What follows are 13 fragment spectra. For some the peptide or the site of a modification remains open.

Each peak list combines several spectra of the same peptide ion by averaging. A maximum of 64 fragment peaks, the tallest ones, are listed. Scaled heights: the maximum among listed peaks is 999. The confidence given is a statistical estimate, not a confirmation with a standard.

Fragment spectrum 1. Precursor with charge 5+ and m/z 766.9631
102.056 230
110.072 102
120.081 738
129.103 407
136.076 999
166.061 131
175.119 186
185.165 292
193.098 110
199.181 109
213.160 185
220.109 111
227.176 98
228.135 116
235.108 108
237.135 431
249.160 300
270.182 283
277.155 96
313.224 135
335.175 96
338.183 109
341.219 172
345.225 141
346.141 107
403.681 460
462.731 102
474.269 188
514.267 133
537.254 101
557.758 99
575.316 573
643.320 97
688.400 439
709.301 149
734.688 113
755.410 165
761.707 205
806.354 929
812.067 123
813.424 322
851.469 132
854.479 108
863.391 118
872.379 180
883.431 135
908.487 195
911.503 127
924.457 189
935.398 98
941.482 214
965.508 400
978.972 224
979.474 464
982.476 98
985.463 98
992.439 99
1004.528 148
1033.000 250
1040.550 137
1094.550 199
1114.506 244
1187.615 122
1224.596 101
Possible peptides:
  YLKSPERPDFC(cam)VGHYKVDEIVDFTEPGDAMGMK | 0.90
Monoisotopic mass: 3829.7790 Da | Cleavages seen: 8 of 32
Annotated peaks: {"imm. E": 102.056, "imm. H": 110.072, "imm. F": 120.081, "y1-H2O": 129.103, "imm. Y": 136.076, "a2": 249.160, "b2": 277.155, "y3": 335.175, "y8²⁺": 403.681, "b4-H2O": 474.269, "y5": 537.254, "y7": 709.301, "y8": 806.354, "b20³⁺": 812.067, "b22³⁺": 883.431, "y9": 935.398}

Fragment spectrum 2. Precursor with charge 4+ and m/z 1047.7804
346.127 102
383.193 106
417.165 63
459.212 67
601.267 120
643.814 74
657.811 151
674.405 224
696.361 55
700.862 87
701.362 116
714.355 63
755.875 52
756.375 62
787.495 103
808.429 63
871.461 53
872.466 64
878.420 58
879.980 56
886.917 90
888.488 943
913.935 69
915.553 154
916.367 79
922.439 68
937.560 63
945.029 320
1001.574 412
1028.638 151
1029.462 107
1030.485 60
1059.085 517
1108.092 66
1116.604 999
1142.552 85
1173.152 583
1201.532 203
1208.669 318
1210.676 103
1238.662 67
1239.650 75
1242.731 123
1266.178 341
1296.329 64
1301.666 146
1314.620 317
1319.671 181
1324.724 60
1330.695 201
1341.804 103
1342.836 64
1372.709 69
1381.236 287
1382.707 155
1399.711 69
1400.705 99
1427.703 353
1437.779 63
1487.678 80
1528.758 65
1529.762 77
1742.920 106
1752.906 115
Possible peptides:
  VWSGNERDQELLTEDALDDLIPSFLLTGQQTPAFGRR | 0.90
Monoisotopic mass: 4187.0924 Da | Cleavages seen: 13 of 36
Annotated peaks: {"TED internal": 346.127, "TEDA internal": 417.165, "LTED internal": 459.212, "b10²⁺": 601.267, "b11²⁺": 657.811, "b12²⁺": 714.355, "b13-H2O²⁺": 755.875, "b13-NH3²⁺": 756.375, "y16-NH3²⁺": 879.980, "b15²⁺": 886.917, "y16²⁺": 888.488, "b16-NH3²⁺": 913.935, "b16²⁺": 922.439, "y17²⁺": 945.029, "y18²⁺": 1001.574, "y19²⁺": 1059.085, "y20-NH3²⁺": 1108.092, "y20²⁺": 1116.604, "y21²⁺": 1173.152, "b10": 1201.532, "y22²⁺": 1208.669, "y23²⁺": 1266.178, "y35³⁺": 1301.666, "b11": 1314.620, "y24²⁺": 1330.695, "y25²⁺": 1381.236, "a12": 1399.711, "a12 iso1": 1400.705, "b12": 1427.703, "y26²⁺": 1437.779, "b13": 1528.758, "b13 iso1": 1529.762}

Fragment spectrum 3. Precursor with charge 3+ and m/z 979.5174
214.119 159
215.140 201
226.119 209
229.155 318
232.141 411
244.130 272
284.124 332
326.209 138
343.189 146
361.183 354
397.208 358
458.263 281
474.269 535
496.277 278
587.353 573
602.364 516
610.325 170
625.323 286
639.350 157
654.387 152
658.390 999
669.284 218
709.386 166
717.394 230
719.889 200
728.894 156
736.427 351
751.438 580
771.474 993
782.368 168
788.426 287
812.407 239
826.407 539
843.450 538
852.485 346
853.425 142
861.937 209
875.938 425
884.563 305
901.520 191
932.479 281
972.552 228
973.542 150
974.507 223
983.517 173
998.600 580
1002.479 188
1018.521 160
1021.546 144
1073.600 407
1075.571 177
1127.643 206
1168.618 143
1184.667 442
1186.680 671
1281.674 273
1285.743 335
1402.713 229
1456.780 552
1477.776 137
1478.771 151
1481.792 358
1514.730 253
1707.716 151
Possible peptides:
  WRPQTFADVVGQEHVLTALAN(deam)GLSLGR | 0.90
Monoisotopic mass: 2935.5304 Da | Cleavages seen: 12 of 26
Annotated peaks: {"y2": 232.141, "b2": 343.189, "y6": 602.364, "y7": 717.394, "y8": 788.426, "b14²⁺": 826.407, "b15²⁺": 875.938, "y9": 901.520, "b16²⁺": 932.479, "y10": 972.552, "y10 iso1": 973.542, "b8": 1002.479, "b18²⁺": 1018.521, "y11": 1073.600, "y12": 1186.680, "y13": 1285.743, "b13": 1514.730}

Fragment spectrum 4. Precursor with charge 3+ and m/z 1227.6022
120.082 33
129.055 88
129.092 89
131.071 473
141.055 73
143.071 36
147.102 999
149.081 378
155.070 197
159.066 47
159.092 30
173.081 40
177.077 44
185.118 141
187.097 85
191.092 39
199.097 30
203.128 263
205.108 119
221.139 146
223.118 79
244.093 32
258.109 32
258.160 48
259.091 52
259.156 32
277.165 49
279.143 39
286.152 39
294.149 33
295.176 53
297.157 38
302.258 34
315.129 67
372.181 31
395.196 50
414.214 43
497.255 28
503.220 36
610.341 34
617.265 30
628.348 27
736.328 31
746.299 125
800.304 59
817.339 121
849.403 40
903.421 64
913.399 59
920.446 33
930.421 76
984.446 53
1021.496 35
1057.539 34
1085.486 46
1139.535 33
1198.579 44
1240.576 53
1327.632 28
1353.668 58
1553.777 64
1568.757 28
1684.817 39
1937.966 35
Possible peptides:
  WVQTLSDQVQEELLN(deam)TQVIQELTALM(ox)EETM(ox)K | 0.75
  WVQTLSDQVQ(deam)EELLNTQVIQELTALM(ox)EETM(ox)K | 0.05
  WVQTLSDQVQEELLNTQ(deam)VIQELTALM(ox)EETM(ox)K | 0.05
Annotated peaks, taking the likeliest candidate: {"imm. W": 159.092, "a2": 258.160, "b2": 286.152, "y2": 294.149, "y3": 395.196, "b3": 414.214, "b4-H2O": 497.255, "b5-H2O": 610.341, "b5": 628.348, "y6-CH4SO": 736.328, "y6": 800.304, "y7-CH4SO": 849.403, "y7": 913.399, "y8-CH4SO": 920.446, "y8": 984.446, "y9-CH4SO": 1021.496, "b9": 1057.539, "y9": 1085.486, "y10": 1198.579, "y11": 1327.632, "y23-NH3²⁺": 1353.668, "y13": 1568.757}

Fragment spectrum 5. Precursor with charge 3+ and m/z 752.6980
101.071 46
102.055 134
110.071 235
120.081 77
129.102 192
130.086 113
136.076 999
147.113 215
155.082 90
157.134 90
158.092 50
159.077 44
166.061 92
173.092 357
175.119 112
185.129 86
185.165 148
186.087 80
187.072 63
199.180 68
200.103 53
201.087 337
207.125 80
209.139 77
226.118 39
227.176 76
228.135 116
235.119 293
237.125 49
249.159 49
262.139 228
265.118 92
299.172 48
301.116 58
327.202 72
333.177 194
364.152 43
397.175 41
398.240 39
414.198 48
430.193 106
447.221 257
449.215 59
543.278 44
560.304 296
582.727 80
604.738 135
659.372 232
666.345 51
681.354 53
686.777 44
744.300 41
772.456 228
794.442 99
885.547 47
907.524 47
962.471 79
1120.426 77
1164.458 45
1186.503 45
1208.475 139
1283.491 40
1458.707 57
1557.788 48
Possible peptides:
  AEYTPHVDTGDYIIVLNADK + a sodium ion in place of a proton (+21.982 Da) (site open) | 0.99
Annotated peaks: {"imm. E": 102.055, "imm. H": 110.071, "y1-H2O": 129.102, "y1-NH3": 130.086, "imm. Y": 136.076, "y1": 147.113, "NA-CO internal": 158.092, "TG internal": 159.077, "a2": 173.092, "NA internal": 186.087, "AD internal": 187.072, "II-CO internal": 199.180, "b2": 201.087, "PH-CO internal": 207.125, "II internal": 227.176, "LN internal": 228.135, "PH internal": 235.119, "YT-CO internal": 237.125, "y2": 262.139, "YT internal": 265.118, "LNA internal": 299.172, "NAD internal": 301.116, "VLN internal": 327.202, "y3": 333.177, "b3": 364.152, "VLNA internal": 398.240, "LNAD internal": 414.198, "y4-NH3": 430.193, "y4": 447.221, "y5-NH3": 543.278, "y5": 560.304, "b11²⁺": 604.738, "y6": 659.372, "y7": 772.456, "y8": 885.547, "b11": 1208.475, "y13": 1458.707, "y14": 1557.788}

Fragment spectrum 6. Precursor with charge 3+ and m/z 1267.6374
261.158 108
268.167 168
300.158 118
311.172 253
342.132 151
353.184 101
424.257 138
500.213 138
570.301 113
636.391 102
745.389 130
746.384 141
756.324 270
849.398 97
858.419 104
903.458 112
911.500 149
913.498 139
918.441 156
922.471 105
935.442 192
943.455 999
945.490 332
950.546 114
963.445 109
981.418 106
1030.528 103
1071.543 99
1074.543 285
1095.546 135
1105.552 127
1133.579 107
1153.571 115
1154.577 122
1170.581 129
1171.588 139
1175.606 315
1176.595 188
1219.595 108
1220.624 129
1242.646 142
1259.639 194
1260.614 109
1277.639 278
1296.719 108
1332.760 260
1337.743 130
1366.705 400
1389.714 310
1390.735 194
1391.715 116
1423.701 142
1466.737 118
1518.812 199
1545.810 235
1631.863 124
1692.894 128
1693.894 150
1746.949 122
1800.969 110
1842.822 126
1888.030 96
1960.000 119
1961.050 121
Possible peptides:
  YVAGGASN(deam)GLAHVAQDSEIPVAFGVLTTESIEQAIER | 0.60
  none of these | 0.40
Annotated peaks: {"PVA internal": 268.167, "y5-NH3²⁺": 300.158, "y6": 745.389, "y8": 945.490, "y9": 1074.543, "y10": 1175.606, "y10 iso1": 1176.595, "y11-NH3": 1259.639, "y12": 1389.714, "y12 iso1": 1390.735, "y12 iso2": 1391.715, "y14": 1545.810, "y15": 1692.894, "y15 iso1": 1693.894, "y16-NH3": 1746.949, "y18": 1960.000}

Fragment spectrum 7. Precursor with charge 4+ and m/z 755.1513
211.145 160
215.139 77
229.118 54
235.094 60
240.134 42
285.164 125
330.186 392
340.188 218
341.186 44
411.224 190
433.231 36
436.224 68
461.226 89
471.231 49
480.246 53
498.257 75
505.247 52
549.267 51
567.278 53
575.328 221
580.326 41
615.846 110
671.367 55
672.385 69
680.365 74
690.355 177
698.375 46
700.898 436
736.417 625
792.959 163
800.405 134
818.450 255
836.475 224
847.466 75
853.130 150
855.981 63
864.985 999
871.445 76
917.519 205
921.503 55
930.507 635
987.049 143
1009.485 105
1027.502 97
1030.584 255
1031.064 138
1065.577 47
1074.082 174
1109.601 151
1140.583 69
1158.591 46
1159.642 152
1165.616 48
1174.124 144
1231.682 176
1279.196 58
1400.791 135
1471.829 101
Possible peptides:
  VVMMPLEASSLMGSIAGIAELVKDSANKR | 0.99
Monoisotopic mass: 3016.5759 Da | Cleavages seen: 19 of 28
Annotated peaks: {"PL internal": 211.145, "b3": 330.186, "PLE internal": 340.188, "PLE internal iso1": 341.186, "PLEA internal": 411.224, "a4": 433.231, "b4": 461.226, "MPLE internal": 471.231, "PLEAS internal": 498.257, "y5": 575.328, "y10²⁺": 580.326, "y11²⁺": 615.846, "b6": 671.367, "y12²⁺": 672.385, "y6": 690.355, "y13²⁺": 700.898, "y14²⁺": 736.417, "y15²⁺": 792.959, "b7": 800.405, "y7": 818.450, "y16²⁺": 836.475, "y25³⁺": 853.130, "y17-H2O²⁺": 855.981, "y17²⁺": 864.985, "b8": 871.445, "y8": 917.519, "y18-H2O²⁺": 921.503, "y18²⁺": 930.507, "y19²⁺": 987.049, "b10-H2O": 1027.502, "y21-NH3²⁺": 1065.577, "y21²⁺": 1074.082, "y22²⁺": 1109.601, "b11-H2O": 1140.583, "b11": 1158.591, "y10": 1159.642, "y23-NH3²⁺": 1165.616, "y23²⁺": 1174.124, "y25²⁺": 1279.196, "y13": 1400.791, "y14": 1471.829}

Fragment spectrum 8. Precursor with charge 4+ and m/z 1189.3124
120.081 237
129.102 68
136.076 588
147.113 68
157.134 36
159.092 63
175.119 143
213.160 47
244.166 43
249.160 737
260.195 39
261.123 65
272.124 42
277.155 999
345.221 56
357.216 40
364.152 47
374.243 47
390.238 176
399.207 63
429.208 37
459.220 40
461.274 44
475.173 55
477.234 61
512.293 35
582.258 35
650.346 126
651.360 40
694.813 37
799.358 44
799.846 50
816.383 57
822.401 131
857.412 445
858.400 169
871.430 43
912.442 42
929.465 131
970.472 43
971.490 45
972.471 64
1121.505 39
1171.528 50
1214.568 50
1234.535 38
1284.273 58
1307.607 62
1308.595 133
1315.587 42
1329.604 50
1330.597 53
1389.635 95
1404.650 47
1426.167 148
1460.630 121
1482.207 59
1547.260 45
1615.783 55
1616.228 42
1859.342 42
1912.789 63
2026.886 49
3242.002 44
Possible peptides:
  YLIAEADESDASFLHLQPMVAIVTNIEADHMDTYQGDFENLK | 0.90
Monoisotopic mass: 4753.2204 Da | Cleavages seen: 15 of 41
Annotated peaks: {"imm. F": 120.081, "y1-H2O": 129.102, "imm. Y": 136.076, "y1": 147.113, "IV internal": 213.160, "a2": 249.160, "y2": 260.195, "AEA internal": 272.124, "b2": 277.155, "y3-NH3": 357.216, "y3": 374.243, "b3": 390.238, "PMVA internal": 399.207, "b4": 461.274, "PMVAI internal": 512.293, "y5": 650.346, "y13²⁺": 799.358, "y7": 822.401, "y10": 1214.568, "y11": 1329.604, "b36³⁺": 1330.597, "y25²⁺": 1426.167, "y12": 1460.630, "y16": 1912.789}

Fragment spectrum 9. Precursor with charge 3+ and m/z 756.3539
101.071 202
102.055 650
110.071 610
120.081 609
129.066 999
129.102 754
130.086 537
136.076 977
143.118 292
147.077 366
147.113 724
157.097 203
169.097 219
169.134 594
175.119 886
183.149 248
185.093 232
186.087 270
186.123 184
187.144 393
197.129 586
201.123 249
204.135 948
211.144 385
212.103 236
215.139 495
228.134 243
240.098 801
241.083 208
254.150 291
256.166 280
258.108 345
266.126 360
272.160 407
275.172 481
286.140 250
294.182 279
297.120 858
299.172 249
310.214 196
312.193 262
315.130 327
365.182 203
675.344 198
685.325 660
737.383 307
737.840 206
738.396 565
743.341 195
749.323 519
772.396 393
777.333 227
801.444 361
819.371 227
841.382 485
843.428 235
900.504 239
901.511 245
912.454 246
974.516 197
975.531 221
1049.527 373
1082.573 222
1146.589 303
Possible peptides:
  EQGLTPVLC(cam)IGETEAENEAGK with a sodium ion in place of a proton (+21.982 Da) (unlocalised) | 0.90
Annotated peaks: {"imm. Q": 101.071, "a1": 102.055, "y1-H2O": 129.102, "y1-NH3": 130.086, "y1": 147.113, "y2-H2O": 186.123, "y2": 204.135, "b2-H2O": 240.098, "b2-NH3": 241.083, "GLT-H2O internal": 254.150, "b2": 258.108, "GLT internal": 272.160, "y3": 275.172, "LTP-H2O internal": 294.182, "b3-H2O": 297.120, "QGL internal": 299.172, "PVL internal": 310.214, "LTP internal": 312.193, "b3": 315.130}

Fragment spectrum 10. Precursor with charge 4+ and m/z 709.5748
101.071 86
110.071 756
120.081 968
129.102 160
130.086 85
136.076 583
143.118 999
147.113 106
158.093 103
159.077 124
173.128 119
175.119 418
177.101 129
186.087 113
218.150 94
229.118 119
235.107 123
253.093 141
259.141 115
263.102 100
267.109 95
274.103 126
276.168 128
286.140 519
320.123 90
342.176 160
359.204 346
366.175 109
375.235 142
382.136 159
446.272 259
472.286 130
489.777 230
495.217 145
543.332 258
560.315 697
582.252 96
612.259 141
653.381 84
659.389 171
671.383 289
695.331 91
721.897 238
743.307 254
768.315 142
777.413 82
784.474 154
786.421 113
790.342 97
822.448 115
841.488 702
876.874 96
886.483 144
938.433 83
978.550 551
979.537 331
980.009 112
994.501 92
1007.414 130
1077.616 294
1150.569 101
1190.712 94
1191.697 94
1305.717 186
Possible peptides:
  FDGFVHSIGFAPGDQLDGDYVNAVTR and a potassium ion in place of a proton (+37.956 Da), position not fixed by the fragments | 0.99
Annotated peaks: {"imm. Q": 101.071, "imm. H": 110.071, "imm. F": 120.081, "imm. Y": 136.076, "y1-NH3": 158.093, "y1": 175.119, "a2": 235.107, "y2-NH3": 259.141, "b2": 263.102, "y2": 276.168, "LDG internal": 286.140, "b3": 320.123, "y3": 375.235, "y4": 446.272, "y5": 560.315, "y6": 659.389, "b14²⁺": 743.307, "b7": 790.342, "y7": 822.448, "y17²⁺": 938.433, "y9": 994.501, "b19²⁺": 1007.414}

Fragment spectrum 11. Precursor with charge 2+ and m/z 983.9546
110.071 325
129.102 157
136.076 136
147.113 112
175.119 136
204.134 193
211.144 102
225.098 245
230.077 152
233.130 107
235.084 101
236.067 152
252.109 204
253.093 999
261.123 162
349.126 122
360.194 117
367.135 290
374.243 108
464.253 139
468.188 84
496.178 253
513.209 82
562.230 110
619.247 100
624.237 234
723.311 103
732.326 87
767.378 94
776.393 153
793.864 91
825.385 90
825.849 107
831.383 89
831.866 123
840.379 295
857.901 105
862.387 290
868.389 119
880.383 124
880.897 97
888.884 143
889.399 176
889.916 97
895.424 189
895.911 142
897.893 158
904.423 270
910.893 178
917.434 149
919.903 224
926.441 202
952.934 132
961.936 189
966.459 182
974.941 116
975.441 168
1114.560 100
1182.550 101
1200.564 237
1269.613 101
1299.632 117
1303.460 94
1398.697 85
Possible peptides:
  DHNEQVSFAQAVTQGLGK + a potassium ion in place of a proton (+37.956 Da) (site open) | 0.90
Annotated peaks: {"imm. H": 110.071, "a2": 225.098, "b2-H2O": 235.084, "b2": 253.093, "b3-H2O": 349.126, "b3": 367.135, "a4": 468.188, "b4": 496.178, "b5": 624.237, "b6": 723.311, "y17-H2O²⁺": 917.434, "y17²⁺": 926.441, "parent-H2O²⁺": 974.941, "parent-NH3²⁺": 975.441}

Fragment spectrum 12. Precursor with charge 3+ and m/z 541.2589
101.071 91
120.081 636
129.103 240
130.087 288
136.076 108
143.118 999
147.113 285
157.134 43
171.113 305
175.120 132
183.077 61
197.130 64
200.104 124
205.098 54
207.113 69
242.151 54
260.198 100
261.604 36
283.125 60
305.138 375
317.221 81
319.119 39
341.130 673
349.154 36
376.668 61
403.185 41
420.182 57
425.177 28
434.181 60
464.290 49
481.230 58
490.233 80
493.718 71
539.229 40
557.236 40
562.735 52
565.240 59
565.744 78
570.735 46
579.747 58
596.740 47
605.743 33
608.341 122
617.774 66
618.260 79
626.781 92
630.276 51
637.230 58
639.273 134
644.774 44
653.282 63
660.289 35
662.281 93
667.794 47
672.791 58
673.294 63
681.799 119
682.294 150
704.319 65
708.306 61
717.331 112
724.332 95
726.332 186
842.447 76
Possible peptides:
  GLAQGTDVSFGSFGLK plus a potassium ion in place of a proton (+37.956 Da), site not determined | 0.99
Annotated peaks: {"imm. Q": 101.071, "imm. F": 120.081, "y1-H2O": 129.103, "y1-NH3": 130.087, "a2": 143.118, "y1": 147.113, "b2": 171.113, "AQ internal": 200.104, "FG internal": 205.098, "b3": 242.151, "y2": 260.198, "y3": 317.221, "GSFG internal": 349.154, "y4": 464.290, "y10-NH3²⁺": 539.229, "y6": 608.341, "y12-H2O²⁺": 617.774, "y12²⁺": 626.781, "y13-H2O²⁺": 681.799, "y13-NH3²⁺": 682.294, "y14-H2O²⁺": 717.331, "y14²⁺": 726.332, "y8": 842.447}

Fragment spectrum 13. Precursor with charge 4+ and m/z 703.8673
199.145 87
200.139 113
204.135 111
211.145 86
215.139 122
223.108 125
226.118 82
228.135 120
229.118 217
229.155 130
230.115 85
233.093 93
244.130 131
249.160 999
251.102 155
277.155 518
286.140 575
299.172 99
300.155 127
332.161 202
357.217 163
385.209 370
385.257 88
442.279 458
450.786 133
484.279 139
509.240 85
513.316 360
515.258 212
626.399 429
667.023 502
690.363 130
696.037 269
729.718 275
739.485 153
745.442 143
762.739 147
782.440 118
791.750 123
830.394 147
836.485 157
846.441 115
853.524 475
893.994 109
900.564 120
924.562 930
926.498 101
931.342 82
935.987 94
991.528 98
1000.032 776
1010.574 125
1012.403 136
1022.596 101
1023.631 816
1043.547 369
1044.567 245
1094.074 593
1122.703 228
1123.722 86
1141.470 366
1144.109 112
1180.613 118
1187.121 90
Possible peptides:
  YLYSVTSPDDSLRQATDSALRGVIGK | 0.90
Monoisotopic mass: 2811.4403 Da | Cleavages seen: 10 of 25
Annotated peaks: {"y2": 204.135, "YS-CO internal": 223.108, "YS-H2O internal": 233.093, "a2": 249.160, "YS internal": 251.102, "b2": 277.155, "TSP internal": 286.140, "VTSP internal": 385.209, "y9²⁺": 450.786, "b4-H2O": 509.240, "y19³⁺": 667.023, "y20³⁺": 696.037, "y21³⁺": 729.718, "y22³⁺": 762.739, "y23³⁺": 791.750, "y16²⁺": 836.485, "y17²⁺": 893.994, "y9": 900.564, "y19-NH3²⁺": 991.528, "y19²⁺": 1000.032, "y20²⁺": 1043.547, "y21²⁺": 1094.074, "y23²⁺": 1187.121}

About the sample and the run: The material is from Escherichia coli. Precursors were fragmented using HCD.